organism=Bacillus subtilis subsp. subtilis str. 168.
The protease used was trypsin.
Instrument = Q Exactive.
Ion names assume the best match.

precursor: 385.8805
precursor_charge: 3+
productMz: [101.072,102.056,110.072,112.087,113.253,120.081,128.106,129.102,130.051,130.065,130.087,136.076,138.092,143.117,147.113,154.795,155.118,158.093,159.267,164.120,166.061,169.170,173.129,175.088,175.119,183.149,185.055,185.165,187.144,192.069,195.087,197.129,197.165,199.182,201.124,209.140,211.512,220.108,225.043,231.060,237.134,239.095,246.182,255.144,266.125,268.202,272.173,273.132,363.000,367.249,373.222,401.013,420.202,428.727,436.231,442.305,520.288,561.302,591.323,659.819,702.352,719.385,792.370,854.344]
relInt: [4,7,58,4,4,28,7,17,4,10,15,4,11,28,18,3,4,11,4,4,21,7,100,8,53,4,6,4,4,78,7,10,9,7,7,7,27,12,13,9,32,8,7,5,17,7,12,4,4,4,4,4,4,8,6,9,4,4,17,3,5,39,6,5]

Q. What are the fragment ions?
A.
* 175.119 = y1 +R
* 272.173 = y2 +P
* 373.222 = y3 +T
* 520.288 = y4 +F
* 591.323 = y5 +A
* 719.385 = y6 +Q
* 428.727 = y7++ +H
* 201.124 = b2 +SL
* 158.093 = y1-NH3
* 255.144 = y2-NH3
* 702.352 = y6-NH3
* 173.129 = a2
* 209.140 = internal VH-CO
* 237.134 = internal VH
* 266.125 = internal HQ
* 436.231 = internal VHQA
* 101.072 = imm. Q
* 110.072 = imm. H
* 112.087 = imm. R-NH3
* 120.081 = imm. F

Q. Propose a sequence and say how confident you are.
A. SLVHQAFTPR (0.99)

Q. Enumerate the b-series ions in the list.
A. b2.